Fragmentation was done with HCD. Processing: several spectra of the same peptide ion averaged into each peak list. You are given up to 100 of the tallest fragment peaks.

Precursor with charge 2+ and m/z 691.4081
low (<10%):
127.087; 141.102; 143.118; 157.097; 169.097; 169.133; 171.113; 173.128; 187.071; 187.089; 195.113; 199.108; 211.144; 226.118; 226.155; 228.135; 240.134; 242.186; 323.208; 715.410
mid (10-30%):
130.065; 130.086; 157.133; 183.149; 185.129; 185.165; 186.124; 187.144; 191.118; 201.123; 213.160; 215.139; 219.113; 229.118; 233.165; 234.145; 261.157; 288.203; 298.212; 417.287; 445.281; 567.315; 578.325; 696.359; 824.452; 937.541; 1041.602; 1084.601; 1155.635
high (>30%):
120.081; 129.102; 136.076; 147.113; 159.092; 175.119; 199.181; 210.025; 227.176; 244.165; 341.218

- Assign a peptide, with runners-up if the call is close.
  LLAFLKEPEPPK
Certainty: high, 99%
Other possibilities: none

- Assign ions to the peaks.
  341.22 → y3
120.08 → Imm-F
129.10 → y1-H2O
199.18 → a2
227.18 → b2
147.11 → y1
244.17 → y2
298.21 → b3
130.09 → y1-NH3
567.32 → y5
1155.64 → y10
261.16 → int(FL)
824.45 → y7
937.54 → y8
578.33 → y10(2+)
445.28 → b4
1084.60 → y9
1041.60 → b9
233.17 → int(FL-CO)
696.36 → y6
157.13 → int(LA-CO)
417.29 → a4
185.13 → int(LA)
191.12 → int(AF-CO)
219.11 → int(AF)
226.16 → y2-H2O
323.21 → y3-H2O
242.19 → int(LK)
195.11 → int(PP)

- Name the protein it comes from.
  3-octaprenyl-4-hydroxybenzoate carboxy-lyase (ubiD, P0AAB4), residues 91 to 102.

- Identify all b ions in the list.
  b2, b3, b4 and b9.

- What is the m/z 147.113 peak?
  That's y1 at m/z 147.113, in other words the last residue (K), charge 1+.

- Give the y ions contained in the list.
  y1, y2, y3, y5, y6, y7, y8, y9 and y10.